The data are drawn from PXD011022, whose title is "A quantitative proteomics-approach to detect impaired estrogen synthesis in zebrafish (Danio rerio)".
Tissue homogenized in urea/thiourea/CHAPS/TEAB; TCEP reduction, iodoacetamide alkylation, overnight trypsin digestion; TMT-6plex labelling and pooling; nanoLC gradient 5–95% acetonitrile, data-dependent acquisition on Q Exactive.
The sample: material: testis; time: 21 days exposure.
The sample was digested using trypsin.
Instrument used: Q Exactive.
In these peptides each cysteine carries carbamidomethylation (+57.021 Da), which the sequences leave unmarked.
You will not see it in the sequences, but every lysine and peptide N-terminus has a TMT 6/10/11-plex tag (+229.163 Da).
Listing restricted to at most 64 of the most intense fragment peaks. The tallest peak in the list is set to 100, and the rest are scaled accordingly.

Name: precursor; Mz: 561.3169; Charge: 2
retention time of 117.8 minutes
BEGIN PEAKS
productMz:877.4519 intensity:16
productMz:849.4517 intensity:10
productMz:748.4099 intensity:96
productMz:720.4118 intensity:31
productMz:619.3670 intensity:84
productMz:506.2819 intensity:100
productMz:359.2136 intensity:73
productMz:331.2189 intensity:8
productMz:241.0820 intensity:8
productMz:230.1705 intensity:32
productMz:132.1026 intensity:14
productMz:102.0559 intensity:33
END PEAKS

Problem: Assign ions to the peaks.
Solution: 132.1026 = y1 +L | 359.2136 = b1 +E | 506.2819 = b2 +F | 619.3670 = b3 +L | 748.4099 = b4 +E | 877.4519 = b5 +E | 331.2189 = a1 | 720.4118 = a4 | 849.4517 = a5 | 102.0559 = imm E | 230.1705 = intact tag

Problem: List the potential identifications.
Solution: EFLEELL - 99%